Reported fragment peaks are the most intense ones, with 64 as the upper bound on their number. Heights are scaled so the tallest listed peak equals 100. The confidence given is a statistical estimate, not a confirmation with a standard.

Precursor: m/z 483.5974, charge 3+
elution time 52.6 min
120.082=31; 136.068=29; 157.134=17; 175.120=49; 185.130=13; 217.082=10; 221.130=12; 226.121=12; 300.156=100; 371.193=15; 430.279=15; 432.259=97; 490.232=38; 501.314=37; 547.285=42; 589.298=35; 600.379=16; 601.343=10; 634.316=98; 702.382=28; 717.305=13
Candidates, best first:
1. TPQYVLLSDGSIR, 99%
Chemical formula: C64H105N17O21
Precursor mass error: +2.3 ppm
Intensity explained: 56%
Bonds covered: 7 of 12
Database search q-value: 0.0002
Protein: Iron-sulfur cluster-binding protein (BruAb1_0385, Q57F01)
Protein positions: 407-419
Organism: Brucella abortus
Observed mass: 1447.770 Da
Order not shown by the fragments: T1-Y4, G10-I12
Assigned peaks:
y1	175.12
int PQ	226.12
y4	432.26
b4	490.23
y5	547.29
b5	589.30
y6	634.32
b6	702.38

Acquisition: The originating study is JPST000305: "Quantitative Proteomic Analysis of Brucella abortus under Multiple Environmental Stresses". Material from Brucella abortus was analysed. Sample conditions: strain: 104-M; material: cells. The sample was digested using trypsin. Analysis was carried out on Q Exactive.